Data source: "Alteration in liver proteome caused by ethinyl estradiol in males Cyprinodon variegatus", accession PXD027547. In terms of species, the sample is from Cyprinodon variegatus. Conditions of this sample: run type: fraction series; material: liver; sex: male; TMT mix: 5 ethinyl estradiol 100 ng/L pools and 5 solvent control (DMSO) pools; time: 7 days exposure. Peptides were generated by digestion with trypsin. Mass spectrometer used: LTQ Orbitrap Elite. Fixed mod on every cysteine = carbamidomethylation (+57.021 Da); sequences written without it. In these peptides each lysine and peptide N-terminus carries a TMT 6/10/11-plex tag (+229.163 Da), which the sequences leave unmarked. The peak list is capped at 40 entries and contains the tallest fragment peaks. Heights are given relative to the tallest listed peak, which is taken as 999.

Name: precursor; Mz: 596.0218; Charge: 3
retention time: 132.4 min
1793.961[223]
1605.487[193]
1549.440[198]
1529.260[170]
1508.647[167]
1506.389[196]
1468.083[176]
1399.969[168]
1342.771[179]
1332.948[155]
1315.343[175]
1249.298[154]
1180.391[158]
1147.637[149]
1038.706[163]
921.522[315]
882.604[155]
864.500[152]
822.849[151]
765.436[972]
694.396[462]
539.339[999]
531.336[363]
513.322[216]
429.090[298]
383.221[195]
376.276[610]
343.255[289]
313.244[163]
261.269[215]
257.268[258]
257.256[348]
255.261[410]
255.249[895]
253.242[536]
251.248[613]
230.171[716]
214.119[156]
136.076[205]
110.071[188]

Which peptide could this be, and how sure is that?
LTSYAVGVNIYK
Conf.: almost certain

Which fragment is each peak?
136.076 (immonium Y); 230.171 (tag ion); 343.255 (b1); 376.276 (y1); 513.322 (b3-H2O); 531.336 (b3); 539.339 (y2); 694.396 (b4); 765.436 (b5); 864.500 (b6); 921.522 (b7); 1342.771 (y10)

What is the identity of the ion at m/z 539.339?
Ion y2 is the peak at m/z 539.339: the last 2 residues (YK), charge 1+.

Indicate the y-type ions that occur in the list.
y1, y2 and y10.

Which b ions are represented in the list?
b1, b3, b4, b5, b6 and b7.

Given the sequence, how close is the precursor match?
theoretical_mz=596.0220; error=-0.4 ppm.